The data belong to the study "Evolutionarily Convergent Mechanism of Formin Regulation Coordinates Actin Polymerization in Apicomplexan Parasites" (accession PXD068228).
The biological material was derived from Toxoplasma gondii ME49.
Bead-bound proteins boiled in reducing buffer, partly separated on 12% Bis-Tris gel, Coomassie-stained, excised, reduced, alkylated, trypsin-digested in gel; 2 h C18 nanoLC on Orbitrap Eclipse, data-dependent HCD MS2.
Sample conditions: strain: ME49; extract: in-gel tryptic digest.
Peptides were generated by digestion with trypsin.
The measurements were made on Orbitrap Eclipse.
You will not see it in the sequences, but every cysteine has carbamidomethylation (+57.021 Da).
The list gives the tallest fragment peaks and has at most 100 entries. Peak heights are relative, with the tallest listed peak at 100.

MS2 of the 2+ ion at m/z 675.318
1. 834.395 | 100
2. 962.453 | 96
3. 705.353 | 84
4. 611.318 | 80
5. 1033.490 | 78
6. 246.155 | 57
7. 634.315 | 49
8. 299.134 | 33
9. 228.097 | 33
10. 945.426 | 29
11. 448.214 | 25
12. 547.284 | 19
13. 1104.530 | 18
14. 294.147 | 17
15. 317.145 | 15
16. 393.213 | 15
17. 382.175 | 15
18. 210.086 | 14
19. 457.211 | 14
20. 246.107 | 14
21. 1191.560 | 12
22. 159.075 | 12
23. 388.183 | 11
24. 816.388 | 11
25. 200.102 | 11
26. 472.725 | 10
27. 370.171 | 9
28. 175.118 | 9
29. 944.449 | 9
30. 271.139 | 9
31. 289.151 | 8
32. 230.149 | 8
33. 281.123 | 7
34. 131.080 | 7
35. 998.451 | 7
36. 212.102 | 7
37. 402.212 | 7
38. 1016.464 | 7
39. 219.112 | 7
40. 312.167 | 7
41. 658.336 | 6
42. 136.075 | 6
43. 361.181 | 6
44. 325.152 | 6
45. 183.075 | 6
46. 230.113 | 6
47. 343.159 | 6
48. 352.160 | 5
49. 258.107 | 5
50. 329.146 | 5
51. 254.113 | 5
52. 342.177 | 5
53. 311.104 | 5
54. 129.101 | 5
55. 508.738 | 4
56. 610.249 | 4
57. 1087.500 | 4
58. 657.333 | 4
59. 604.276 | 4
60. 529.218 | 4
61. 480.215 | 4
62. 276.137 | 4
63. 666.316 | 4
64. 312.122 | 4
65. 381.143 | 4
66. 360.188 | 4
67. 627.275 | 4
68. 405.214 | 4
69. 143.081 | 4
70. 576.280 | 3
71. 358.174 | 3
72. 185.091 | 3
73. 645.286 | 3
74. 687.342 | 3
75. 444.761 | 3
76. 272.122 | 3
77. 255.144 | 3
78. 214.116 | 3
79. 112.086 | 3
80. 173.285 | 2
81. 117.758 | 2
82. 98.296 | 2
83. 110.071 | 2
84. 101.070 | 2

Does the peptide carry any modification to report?
None.

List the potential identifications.
ASSAAQEASVSDAR, 0.99

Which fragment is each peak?
ion	m/z
Imm-Q	101.070
Imm-R-NH3	112.086
a2	131.080
internal-AA	143.081
b2	159.075
y1	175.118
internal-AQ	200.102
internal-SAA-H2O	212.102
b3-H2O	228.097
internal-SAA	230.113
b3	246.107
y2	246.155
internal-QE	258.107
internal-AAQ	271.139
a4	289.151
b4-H2O	299.134
b4	317.145
internal-AQE	329.146
internal-SAAQ	358.174
a5	360.188
y3	361.181
b5-H2O	370.171
b5	388.183
y4	448.214
y9-H2O^2+	472.725
y10-NH3^2+	508.738
y5	547.284
b7-H2O	627.275
y6	634.315
b7	645.286
precursor-H2O^2+	666.316
y7-H2O	687.342
y7	705.353
y8-H2O	816.388
y8	834.395
y9-H2O	944.449
y9-NH3	945.426
y9	962.453
y10-NH3	1016.464
y10	1033.490
y11-NH3	1087.500
y11	1104.530
y12	1191.560

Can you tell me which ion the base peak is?
Peak at m/z 834.395, assigned y8: the last 8 residues (EASVSDAR), charge 1+.